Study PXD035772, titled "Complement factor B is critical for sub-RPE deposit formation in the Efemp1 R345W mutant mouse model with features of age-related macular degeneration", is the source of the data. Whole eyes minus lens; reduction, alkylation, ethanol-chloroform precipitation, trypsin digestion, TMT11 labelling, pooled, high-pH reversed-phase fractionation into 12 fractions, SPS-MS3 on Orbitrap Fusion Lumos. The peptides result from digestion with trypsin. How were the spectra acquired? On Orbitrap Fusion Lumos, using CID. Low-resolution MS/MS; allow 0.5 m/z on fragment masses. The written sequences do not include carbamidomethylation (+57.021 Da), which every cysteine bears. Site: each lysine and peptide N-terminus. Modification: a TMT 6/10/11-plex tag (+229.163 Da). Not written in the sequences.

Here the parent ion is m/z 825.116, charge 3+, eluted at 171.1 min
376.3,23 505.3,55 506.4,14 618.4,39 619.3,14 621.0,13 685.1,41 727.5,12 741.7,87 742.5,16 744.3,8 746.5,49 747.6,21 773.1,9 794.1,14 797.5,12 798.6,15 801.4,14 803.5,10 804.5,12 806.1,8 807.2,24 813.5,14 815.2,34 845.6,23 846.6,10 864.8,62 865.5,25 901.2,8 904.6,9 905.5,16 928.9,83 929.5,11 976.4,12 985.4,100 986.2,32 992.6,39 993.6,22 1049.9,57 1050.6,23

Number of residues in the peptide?
Residue count: 18.

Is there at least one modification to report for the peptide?
No, none to report.

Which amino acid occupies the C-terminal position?
Lysine (K).

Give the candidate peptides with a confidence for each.
  HSDGTPLTSDQIFVQLEK (very strong)

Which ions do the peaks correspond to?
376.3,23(y1) 505.3,55(y2) 506.4,14(y2 13C) 618.4,39(y3) 619.3,14(y3 13C) 621.0,13(b10++) 685.1,41(b11++) 727.5,12(?) 741.7,87(b12++) 742.5,16(?) 744.3,8(?) 746.5,49(y4) 747.6,21(y4 13C) 773.1,9(?) 794.1,14(?) 797.5,12(?) 798.6,15(?) 801.4,14(?) 803.5,10(?) 804.5,12(?) 806.1,8(b13-H2O++) 807.2,24(?) 813.5,14(?) 815.2,34(b13++) 845.6,23(y5) 846.6,10(y5 13C) 864.8,62(b14++) 865.5,25(?) 901.2,8(?) 904.6,9(?) 905.5,16(?) 928.9,83(b15++) 929.5,11(?) 976.4,12(?) 985.4,100(b16++) 986.2,32(?) 992.6,39(y6) 993.6,22(y6 13C) 1049.9,57(b17++) 1050.6,23(?)

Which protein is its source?
Carnitine O-acetyltransferase (Crat, P47934), residues 218 to 235.

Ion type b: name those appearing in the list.
b10, b11, b12, b13, b14, b15, b16 and b17.

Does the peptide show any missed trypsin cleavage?
None were missed.